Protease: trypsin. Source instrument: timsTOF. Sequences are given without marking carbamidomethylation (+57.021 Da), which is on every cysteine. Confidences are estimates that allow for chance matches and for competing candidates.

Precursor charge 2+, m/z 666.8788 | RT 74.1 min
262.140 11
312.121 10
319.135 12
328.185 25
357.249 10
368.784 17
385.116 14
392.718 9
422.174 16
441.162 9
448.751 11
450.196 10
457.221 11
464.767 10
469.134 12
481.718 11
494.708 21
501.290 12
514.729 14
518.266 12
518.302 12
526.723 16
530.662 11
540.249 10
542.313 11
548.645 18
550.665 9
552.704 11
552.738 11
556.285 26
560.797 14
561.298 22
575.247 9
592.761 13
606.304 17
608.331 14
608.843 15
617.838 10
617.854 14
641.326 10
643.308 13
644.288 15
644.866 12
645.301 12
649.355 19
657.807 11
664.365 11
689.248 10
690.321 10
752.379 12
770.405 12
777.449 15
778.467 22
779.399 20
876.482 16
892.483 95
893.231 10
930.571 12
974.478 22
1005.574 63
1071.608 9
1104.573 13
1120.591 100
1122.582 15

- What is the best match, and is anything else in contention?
  VLDLDLFRVDK
Conf.: high, 99%

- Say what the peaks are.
  262.14 = y2, 664.37 = y5, 777.45 = y6, 892.48 = y7, 1005.57 = y8, 1120.59 = y9, 560.80 = y9^2, 328.19 = b3, 556.29 = b5, 1071.61 = b9, 608.33 = y10-H2O^2, 608.84 = y10-NH3^2, 518.27 = FRVD internal

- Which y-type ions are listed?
  y2, y5, y6, y7, y8 and y9.